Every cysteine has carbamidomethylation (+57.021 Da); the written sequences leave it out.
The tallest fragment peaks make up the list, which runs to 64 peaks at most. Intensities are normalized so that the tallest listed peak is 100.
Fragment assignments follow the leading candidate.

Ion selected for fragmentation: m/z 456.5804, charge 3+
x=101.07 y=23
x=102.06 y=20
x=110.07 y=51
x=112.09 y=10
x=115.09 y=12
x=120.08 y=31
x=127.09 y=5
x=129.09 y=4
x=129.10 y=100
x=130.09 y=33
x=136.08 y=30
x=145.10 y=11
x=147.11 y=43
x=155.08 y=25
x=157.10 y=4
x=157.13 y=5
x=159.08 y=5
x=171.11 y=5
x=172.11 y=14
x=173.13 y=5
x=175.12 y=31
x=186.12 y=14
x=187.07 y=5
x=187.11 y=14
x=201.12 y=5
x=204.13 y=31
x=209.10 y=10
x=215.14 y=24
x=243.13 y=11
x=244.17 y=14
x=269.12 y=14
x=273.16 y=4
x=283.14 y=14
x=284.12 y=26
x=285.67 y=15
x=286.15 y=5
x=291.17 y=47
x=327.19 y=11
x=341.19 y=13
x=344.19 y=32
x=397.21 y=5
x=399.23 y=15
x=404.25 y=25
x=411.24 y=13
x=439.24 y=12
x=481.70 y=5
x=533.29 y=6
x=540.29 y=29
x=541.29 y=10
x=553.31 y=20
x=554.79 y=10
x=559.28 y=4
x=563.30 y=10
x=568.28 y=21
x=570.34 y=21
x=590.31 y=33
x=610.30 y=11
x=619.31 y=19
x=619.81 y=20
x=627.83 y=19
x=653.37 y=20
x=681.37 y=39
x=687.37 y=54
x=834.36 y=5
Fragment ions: 147.11 is y(1); 204.13 is y(2); 291.17 is y(3); 404.25 is y(4); 533.29 is y(5); 590.31 is y(6); 687.37 is y(7); 344.19 is y(7)^2; 563.30 is y(11)^2; 627.83 is y(12)^2; 243.13 is b(2); 399.23 is b(3); 553.31 is b(5); 681.37 is b(6); 341.19 is b(6)^2; 129.10 is y(1)-H2O; 130.09 is y(1)-NH3; 186.12 is y(2)-H2O; 187.11 is y(2)-NH3; 273.16 is y(3)-H2O; 554.79 is y(11)-NH3^2; 619.31 is y(12)-NH3^2; 215.14 is a(2); 653.37 is a(6); 127.09 is internal PG-CO; 155.08 is internal PG; 159.08 is internal GE-CO; 173.13 is internal LS-CO; 187.07 is internal GE; 201.12 is internal LS; 283.14 is internal PGQ; 284.12 is internal PGE; 286.15 is internal ER; 397.21 is internal PGEL; 439.24 is internal RPGQ; 101.07 is immonium Q; 102.06 is immonium E; 112.09 is immonium R-NH3; 619.81 is y(12)-NH3^2 iso1
Best hit: IERPGQPGELSGK
P(correct): 99%
Modified residues: none
Formula: C58H98N18O20
Error: -0.8 ppm
Bonds covered: 11 of 12
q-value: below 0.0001
From protein: peptidylprolyl isomerase (PANT1444_LOCUS11694, A0A7S0EQ13)
Residues: 154-166
Neutral mass: 1366.719 Da
Stretches of unproven order: P4-G5

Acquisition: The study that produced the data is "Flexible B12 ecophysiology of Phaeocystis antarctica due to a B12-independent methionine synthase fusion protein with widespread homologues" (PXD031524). Sample organism: Phaeocystis antarctica. The protease here was trypsin. Recorded on Q Exactive.